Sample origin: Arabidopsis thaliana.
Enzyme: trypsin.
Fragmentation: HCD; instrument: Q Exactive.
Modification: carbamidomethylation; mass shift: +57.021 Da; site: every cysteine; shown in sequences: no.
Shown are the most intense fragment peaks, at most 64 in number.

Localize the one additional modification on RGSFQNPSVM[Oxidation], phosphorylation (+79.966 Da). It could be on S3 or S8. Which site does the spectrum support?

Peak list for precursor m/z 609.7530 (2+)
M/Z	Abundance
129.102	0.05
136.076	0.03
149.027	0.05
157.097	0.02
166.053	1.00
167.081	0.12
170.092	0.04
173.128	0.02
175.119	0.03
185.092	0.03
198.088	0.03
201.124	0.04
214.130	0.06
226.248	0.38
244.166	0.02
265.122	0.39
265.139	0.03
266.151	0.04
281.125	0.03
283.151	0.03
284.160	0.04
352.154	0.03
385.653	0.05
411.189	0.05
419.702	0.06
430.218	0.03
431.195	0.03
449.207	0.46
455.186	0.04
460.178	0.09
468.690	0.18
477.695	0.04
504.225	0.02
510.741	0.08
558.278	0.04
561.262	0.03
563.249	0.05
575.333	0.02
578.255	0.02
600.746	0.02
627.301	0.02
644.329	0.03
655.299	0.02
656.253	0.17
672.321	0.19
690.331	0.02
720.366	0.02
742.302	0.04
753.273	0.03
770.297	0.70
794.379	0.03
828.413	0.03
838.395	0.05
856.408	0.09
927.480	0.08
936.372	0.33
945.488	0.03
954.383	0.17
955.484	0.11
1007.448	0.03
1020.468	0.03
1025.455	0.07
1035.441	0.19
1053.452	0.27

Modification site S3, peptide RGS[Phospho]FQNPSVM[Oxidation]. The fragment evidence, y_4 at 449.207, b_5 at 656.253 and b_6 at 770.297, agrees with S3 but not with S8.

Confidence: 0.99
Peak labels:
y_1 166.053
y_2 265.122
y_3 352.154
y_4 449.207
y_5 563.249
b_2 214.130
b_5 656.253
b_6 770.297
b_6^2 385.653
b_8 954.383
b_8^2 477.695
b_9 1053.452
y_2-64 201.124
y_4-18 431.195
b_3-98 283.151
b_4-98 430.218
b_5-98 558.278
b_6-98 672.321
b_6-17 753.273
b_8-98 856.408
b_8-18 936.372
b_8-18^2 468.690
b_9-18 1035.441
a_6 742.302
a_9 1025.455
precursor-18^2 600.746
internal PS-28 157.097
internal PS-18 167.081
internal PS 185.092
internal PSV-18 266.151
internal PSV 284.160